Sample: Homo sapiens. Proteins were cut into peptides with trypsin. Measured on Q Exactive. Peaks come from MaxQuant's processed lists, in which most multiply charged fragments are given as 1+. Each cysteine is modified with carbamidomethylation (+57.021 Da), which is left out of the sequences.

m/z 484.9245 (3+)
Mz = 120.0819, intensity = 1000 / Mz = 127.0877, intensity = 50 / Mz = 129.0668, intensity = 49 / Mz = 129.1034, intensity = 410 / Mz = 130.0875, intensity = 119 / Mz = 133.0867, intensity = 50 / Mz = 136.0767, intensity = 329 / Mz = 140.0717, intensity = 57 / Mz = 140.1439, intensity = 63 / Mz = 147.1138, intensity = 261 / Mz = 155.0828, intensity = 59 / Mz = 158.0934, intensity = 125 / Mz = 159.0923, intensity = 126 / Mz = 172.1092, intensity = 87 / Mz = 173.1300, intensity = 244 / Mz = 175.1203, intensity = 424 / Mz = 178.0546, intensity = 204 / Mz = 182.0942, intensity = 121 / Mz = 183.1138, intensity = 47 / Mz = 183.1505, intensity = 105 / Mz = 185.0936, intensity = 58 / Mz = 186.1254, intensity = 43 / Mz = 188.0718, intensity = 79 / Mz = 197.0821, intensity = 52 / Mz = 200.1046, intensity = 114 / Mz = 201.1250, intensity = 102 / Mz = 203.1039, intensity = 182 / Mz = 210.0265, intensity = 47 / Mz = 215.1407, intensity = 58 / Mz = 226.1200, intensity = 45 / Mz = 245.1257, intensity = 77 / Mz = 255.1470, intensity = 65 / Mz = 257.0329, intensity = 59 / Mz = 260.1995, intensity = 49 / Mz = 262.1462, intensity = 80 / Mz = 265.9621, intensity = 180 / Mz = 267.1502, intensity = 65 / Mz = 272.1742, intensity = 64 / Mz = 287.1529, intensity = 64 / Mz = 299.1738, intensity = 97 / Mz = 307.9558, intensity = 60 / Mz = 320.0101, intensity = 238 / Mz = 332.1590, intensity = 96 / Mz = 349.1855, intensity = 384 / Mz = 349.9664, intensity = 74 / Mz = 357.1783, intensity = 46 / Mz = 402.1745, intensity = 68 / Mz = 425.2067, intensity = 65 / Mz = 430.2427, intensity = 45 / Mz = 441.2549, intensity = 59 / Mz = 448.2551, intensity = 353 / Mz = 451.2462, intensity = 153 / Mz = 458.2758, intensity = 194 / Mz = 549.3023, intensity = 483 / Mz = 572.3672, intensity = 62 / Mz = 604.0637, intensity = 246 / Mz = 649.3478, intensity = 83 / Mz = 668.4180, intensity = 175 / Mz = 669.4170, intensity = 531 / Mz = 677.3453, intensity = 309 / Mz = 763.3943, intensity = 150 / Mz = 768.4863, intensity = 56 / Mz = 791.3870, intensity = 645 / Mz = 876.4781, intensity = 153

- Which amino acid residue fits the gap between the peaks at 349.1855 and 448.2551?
  A gap of 99.0696 fits valine (V), residue mass 99.0684.

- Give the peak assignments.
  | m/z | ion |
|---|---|
| 175.12 | y1 |
| 349.19 | y3 |
| 448.26 | y4 |
| 549.30 | y5 |
| 451.25 | b3 |
| 677.35 | b5 |
| 791.39 | b6 |
| 158.09 | y1-NH3 |
| 245.13 | y2-NH3 |
| 332.16 | y3-NH3 |
| 430.24 | y4-H2O |
| 267.15 | a2 |
| 649.35 | a5 |
| 763.39 | a6 |
| 173.13 | int(TV-CO) |
| 183.11 | int(TV-H2O) |
| 201.13 | int(TV) |
| 215.14 | int(IT) |
| 357.18 | int(ENI) |
| 120.08 | F immonium |

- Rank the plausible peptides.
  - FFRPENITVSSR 0.99